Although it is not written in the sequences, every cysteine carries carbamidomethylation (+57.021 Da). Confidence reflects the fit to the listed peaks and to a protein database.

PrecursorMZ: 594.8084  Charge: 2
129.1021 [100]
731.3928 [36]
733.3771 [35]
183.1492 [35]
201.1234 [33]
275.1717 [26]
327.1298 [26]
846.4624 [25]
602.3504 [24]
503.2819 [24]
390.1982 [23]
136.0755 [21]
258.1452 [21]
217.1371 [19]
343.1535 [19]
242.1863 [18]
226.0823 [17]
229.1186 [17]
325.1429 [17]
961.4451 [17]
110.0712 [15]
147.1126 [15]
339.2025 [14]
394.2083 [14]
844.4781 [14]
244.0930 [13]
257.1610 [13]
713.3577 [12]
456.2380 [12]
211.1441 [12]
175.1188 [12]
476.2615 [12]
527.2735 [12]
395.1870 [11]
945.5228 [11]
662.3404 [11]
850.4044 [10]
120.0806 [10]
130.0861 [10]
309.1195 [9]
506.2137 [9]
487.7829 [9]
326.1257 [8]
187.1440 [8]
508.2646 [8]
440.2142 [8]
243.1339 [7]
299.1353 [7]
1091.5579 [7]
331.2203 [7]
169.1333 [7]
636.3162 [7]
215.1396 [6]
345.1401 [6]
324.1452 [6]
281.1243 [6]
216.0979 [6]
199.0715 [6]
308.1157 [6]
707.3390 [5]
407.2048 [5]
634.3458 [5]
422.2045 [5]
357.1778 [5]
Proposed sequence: ENTLEVLDQK, probability 99%
PTMs: none; Formula: C50H85N13O20; Precursor error: -1.0 ppm; Cleavages seen: 8 of 9; Order taken from the database: E1-N2
Marked peaks:
y(1)	147.1126
y(2)	275.1717
y(3)	390.1982
y(4)	503.2819
y(5)	602.3504
y(6)	731.3928
y(7)	844.4781
y(8)	945.5228
b(2)	244.0930
b(3)	345.1401
y(1)-H2O	129.1021
y(1)-NH3	130.0861
y(2)-H2O	257.1610
y(2)-NH3	258.1452
b(2)-H2O	226.0823
b(3)-H2O	327.1298
b(4)-H2O	440.2142
a(2)	216.0979
internal-LDQ	357.1778

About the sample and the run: The protease here was trypsin. The measurements used Orbitrap Exploris 480 as the mass spectrometer and HCD for fragmentation.